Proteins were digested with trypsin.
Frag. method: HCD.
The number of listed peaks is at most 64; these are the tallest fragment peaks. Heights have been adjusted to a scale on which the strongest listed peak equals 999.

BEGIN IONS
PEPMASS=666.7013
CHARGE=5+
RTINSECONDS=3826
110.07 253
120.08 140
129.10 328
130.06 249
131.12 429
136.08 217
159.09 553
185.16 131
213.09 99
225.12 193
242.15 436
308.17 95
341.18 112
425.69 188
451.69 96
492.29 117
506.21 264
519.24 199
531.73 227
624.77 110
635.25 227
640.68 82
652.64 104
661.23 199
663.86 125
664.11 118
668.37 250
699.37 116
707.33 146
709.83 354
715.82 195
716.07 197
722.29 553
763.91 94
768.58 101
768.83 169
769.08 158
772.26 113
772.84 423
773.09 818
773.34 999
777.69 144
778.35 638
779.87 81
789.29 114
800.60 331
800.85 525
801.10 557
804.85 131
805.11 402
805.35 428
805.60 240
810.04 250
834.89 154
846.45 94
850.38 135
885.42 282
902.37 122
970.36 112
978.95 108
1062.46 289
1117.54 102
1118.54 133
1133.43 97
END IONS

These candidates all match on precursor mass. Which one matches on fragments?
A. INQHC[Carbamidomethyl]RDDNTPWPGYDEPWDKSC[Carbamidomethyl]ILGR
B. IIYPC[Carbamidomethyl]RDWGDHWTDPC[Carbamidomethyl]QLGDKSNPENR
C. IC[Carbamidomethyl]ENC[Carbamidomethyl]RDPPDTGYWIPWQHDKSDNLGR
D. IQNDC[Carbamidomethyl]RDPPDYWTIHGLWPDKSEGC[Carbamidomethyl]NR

Candidate D: IQNDC[Carbamidomethyl]RDPPDYWTIHGLWPDKSEGC[Carbamidomethyl]NR. b and y ions that find a matching peak: 0 for A, 1 for B, 0 for C and 19 for D.

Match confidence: very high, 99%
Marked peaks:
  778.35 y13 2+
  722.29 y6
  159.09 imm W
  242.15 b2
  709.83 y12 2+
  1062.46 y9
  885.42 y15 2+
  506.21 y4
  110.07 imm H
  810.04 y20 3+
  531.73 y9 2+
  635.25 y5
  136.08 imm Y
  519.24 y13 3+
  225.12 b2-NH3
  425.69 y7 2+
  834.89 y14 2+
  777.69 y19 3+
  850.38 y7
  902.37 b7
  341.18 PDK internal
  624.77 y10 2+
  652.64 y16 3+
  451.69 b7 2+
  308.17 IHG internal